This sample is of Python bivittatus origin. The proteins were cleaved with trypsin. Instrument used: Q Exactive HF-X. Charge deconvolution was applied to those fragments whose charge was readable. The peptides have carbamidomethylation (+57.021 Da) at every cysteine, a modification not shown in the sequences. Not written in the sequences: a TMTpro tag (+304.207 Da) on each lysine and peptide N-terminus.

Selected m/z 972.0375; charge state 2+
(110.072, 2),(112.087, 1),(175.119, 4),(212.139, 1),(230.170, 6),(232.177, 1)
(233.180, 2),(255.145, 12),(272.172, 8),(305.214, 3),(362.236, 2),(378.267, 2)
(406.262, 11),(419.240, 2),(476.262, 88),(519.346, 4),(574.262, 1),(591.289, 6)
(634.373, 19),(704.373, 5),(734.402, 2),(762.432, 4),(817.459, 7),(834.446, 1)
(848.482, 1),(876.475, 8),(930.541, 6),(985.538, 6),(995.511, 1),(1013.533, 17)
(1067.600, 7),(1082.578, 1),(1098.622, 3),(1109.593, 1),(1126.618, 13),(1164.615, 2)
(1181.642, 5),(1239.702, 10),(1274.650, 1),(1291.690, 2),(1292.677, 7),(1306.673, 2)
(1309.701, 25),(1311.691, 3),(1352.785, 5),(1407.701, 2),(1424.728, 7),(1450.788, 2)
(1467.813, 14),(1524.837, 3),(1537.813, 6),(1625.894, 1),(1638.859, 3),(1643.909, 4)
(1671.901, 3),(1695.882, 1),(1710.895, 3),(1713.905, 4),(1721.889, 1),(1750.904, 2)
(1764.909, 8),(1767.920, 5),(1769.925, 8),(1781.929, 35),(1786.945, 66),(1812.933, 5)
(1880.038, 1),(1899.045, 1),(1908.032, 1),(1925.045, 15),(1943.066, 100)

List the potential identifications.
  TLDQNHLLLDGFPR: confident

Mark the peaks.
175.12 → y1
272.17 → y2
419.24 → y3
476.26 → y4
591.29 → y5
704.37 → y6
817.46 → y7
930.54 → y8
1067.60 → y9
1181.64 → y10
1309.70 → y11
1424.73 → y12
1537.81 → y13
406.26 → b1
519.35 → b2
634.37 → b3
762.43 → b4
876.48 → b5
1013.53 → b6
1126.62 → b7
1239.70 → b8
1352.79 → b9
1467.81 → b10
1524.84 → b11
1671.90 → b12
255.15 → y2-NH3
574.26 → y5-NH3
1164.62 → y10-NH3
1291.69 → y11-H2O
1292.68 → y11-NH3
1407.70 → y12-NH3
1109.59 → b7-NH3
1450.79 → b10-NH3
378.27 → a1
848.48 → a5
985.54 → a6
1098.62 → a7
1643.91 → a12
1943.07 → p
110.07 → H immonium
112.09 → R-NH3 immonium
305.21 → whole tag

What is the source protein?
GTP:AMP phosphotransferase AK3, mitochondrial (AK3, A0A9F2R087), residues 81 to 94.

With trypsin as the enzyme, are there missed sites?
Count: 0.